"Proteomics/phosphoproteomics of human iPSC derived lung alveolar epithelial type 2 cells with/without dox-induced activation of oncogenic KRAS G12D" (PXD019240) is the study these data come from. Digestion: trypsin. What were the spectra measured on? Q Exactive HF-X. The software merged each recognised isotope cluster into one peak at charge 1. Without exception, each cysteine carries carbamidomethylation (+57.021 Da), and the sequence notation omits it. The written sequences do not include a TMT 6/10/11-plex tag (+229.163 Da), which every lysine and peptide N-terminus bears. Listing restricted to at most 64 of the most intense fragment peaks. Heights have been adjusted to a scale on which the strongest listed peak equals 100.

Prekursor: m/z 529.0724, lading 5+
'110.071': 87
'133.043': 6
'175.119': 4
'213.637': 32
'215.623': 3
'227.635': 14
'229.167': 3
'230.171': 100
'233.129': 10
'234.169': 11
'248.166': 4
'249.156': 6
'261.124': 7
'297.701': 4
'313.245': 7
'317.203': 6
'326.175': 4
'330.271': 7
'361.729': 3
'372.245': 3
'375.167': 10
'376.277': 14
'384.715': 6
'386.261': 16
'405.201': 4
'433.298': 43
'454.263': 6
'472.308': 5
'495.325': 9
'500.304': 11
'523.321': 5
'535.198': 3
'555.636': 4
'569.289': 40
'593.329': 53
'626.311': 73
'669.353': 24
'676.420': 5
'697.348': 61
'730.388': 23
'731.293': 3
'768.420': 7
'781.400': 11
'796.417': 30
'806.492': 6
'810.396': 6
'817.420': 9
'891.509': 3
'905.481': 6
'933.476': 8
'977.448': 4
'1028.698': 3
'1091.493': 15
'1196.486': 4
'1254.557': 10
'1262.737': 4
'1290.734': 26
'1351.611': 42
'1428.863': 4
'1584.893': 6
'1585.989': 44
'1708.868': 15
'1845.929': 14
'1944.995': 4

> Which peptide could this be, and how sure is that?
1. SHDGAVHKPYNCSHCGK | 0.99

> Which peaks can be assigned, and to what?
Imm-H = 110.071 | Imm-C(cam) = 133.043 | b2++ = 227.635 | cleaved tag = 230.171 | int PY-CO = 233.129 | int PY = 261.124 | b1+ = 317.203 | int PYN = 375.167 | y1+ = 376.277 | y2+ = 433.298 | b2+ = 454.263 | int HK = 495.325 | int PYNC = 535.198 | b11+++ = 555.636 | b3+ = 569.289 | y3+ = 593.329 | b4+ = 626.311 | a5+ = 669.353 | b5+ = 697.348 | y4+ = 730.388 | a6+ = 768.420 | b6+ = 796.417 | y5+ = 817.420 | a7+ = 905.481 | b7+ = 933.476 | y6+ = 977.448 | y7+ = 1091.493 | y8+ = 1254.557 | a8+ = 1262.737 | b8+ = 1290.734 | y9+ = 1351.611 | y10+ = 1708.868 | y11+ = 1845.929 | y12+ = 1944.995

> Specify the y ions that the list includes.
y1, y2, y3, y4, y5, y6, y7, y8, y9, y10, y11 and y12.

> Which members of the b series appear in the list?
b1, b2, b3, b4, b5, b6, b7, b8 and b11.